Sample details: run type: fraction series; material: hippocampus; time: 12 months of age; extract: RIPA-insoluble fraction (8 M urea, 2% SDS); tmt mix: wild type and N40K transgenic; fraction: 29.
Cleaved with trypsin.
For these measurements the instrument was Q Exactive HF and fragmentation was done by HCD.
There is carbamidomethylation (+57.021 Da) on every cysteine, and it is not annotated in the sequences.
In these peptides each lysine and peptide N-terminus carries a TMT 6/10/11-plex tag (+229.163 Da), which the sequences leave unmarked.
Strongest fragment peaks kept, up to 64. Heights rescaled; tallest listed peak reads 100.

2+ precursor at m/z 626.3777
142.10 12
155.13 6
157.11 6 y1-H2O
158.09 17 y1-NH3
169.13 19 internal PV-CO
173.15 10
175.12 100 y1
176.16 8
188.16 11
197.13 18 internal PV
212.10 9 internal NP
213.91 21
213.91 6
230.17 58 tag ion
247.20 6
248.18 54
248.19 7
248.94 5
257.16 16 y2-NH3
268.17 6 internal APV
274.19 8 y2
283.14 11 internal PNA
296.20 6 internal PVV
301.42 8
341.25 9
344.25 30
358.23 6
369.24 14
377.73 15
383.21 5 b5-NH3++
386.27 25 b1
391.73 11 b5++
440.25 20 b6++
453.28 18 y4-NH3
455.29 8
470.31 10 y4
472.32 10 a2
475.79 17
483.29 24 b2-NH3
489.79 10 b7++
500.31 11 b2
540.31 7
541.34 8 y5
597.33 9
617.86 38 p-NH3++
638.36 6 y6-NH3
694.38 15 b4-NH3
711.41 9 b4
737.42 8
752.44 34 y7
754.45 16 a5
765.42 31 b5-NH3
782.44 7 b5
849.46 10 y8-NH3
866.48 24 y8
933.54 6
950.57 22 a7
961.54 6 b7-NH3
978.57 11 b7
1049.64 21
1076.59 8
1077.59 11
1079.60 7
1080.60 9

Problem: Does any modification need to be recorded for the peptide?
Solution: No modifications to list.

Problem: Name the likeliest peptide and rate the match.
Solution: RNPNAPVVR (near certain, 99%)

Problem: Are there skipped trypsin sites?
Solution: Missed cleavages: 1; C-terminal to R1.

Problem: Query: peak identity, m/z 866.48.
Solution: The identity of the m/z 866.48 peak is y8: the last 8 residues (NPNAPVVR), charge 1+.

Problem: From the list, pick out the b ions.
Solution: b1, b2, b4, b5, b6 and b7.

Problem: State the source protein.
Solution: Pleckstrin homology domain containing, family A member 5 (Plekha5, E9Q6H8), residues 165 to 173.